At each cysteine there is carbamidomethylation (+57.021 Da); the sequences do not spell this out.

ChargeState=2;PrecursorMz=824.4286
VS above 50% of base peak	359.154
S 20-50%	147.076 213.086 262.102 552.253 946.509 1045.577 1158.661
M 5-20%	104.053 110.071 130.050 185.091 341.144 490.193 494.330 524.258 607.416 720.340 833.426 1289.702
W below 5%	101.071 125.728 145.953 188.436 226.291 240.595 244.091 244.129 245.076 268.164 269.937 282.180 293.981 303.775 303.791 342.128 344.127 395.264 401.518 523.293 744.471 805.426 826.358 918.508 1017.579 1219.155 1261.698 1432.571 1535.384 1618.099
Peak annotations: 101.071 (immonium Q), 104.053 (immonium M), 110.071 (immonium H), 130.050 (y1-17), 147.076 (y1), 185.091 (int. PD-28), 213.086 (int. PD), 244.091 (y2-18), 245.076 (y2-17), 262.102 (y2), 282.180 (int. PAI), 341.144 (y3-18), 342.128 (y3-17), 344.127 (int. MPD), 359.154 (y3), 395.264 (int. PAIL), 490.193 (y4), 494.330 (int. PAILV), 523.293 (b9^2), 524.258 (a4), 552.253 (b4), 607.416 (int. PAILVI), 720.340 (b6), 805.426 (a7), 833.426 (b7), 946.509 (b8), 1017.579 (a9), 1045.577 (b9), 1158.661 (b10), 1261.698 (a11), 1289.702 (b11)
Suggested sequence: WDLHPAILVIMPDQ
Match confidence: confident
Chemical formula: C77H118N18O20S
Precursor error: -3.9 ppm
Cleavages seen: 9 of 13
From protein: Uncharacterized protein LOC116306312 (LOC116306312, A0A6P8J3P4)
Location: 692-705
Measured neutral mass: 1646.843 Da

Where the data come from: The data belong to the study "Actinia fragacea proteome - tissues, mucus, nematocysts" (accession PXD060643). Source species: Actinia fragacea. Sample details: extract: SDT buffer protein extract, trypsin digest. The protease here was trypsin. Fragmentation by HCD; spectra measured on Q Exactive HF.